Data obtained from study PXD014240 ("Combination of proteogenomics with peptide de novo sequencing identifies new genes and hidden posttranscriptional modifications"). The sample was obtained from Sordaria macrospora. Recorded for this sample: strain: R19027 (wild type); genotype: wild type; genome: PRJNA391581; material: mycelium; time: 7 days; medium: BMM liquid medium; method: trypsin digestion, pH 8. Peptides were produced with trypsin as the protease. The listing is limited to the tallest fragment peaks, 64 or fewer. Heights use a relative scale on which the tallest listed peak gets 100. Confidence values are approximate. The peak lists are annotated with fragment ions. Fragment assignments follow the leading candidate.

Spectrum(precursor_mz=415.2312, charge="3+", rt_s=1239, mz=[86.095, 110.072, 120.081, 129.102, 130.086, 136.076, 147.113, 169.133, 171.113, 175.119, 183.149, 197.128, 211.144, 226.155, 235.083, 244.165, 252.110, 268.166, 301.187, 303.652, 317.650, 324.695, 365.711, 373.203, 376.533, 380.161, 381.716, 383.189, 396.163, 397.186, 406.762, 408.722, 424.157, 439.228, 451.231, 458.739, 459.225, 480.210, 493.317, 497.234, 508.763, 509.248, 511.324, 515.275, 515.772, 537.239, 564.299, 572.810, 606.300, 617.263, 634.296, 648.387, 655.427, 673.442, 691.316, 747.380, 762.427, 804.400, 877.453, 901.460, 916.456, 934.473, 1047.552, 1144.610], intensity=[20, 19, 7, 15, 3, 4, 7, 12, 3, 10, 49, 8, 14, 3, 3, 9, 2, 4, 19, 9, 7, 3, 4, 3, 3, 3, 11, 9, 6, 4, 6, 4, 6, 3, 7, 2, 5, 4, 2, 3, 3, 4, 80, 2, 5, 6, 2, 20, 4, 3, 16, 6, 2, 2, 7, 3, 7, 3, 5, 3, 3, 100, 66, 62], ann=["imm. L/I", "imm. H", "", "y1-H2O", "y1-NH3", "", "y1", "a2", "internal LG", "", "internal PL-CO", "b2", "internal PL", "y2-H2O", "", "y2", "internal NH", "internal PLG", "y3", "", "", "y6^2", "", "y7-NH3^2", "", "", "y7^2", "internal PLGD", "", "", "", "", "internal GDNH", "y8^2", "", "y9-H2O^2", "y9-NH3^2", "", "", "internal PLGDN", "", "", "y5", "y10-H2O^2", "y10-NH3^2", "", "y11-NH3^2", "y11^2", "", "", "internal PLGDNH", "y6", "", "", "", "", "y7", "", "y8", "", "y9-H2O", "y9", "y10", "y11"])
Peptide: VPLGDNHPLGPK
Est. probability: 99%
Alternative assignments: nothing close
Modified residues: none | Elemental formula: C56H90N16O16 | Calculated monoisotopic mass: 1242.6721 Da | Intensity explained: 83% | Cleavages seen: 10 of 11 | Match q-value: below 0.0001 | Precursor neutral mass: 1242.672 Da | Order not fixed by the main ion series: P8-L9